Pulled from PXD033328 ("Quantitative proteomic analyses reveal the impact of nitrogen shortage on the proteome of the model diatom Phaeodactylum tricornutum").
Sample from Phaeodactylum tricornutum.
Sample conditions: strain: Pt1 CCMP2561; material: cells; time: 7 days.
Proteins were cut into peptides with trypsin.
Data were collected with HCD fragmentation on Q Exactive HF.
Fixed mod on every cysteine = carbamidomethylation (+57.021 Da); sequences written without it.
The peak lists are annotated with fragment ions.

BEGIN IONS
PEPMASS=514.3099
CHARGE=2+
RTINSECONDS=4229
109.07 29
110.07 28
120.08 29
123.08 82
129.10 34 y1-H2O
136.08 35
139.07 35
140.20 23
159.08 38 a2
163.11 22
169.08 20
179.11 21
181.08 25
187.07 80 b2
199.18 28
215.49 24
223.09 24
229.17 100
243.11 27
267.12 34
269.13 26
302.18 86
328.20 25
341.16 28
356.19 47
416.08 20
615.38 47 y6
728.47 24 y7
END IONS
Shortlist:
- DALIGANLLK (confidence 90%)
Elemental formula: C46H82N12O14 | Mass error: -2.0 ppm | Matched intensity: 22% | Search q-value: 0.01 | Source protein: Uncharacterized protein (PTTT1_LOCUS38348, A0A8J9SCZ0) | Protein's organism: Phaeodactylum tricornutum | Precursor neutral mass: 1026.605 Da | Order not shown by the fragments: D1-A2, G5-K10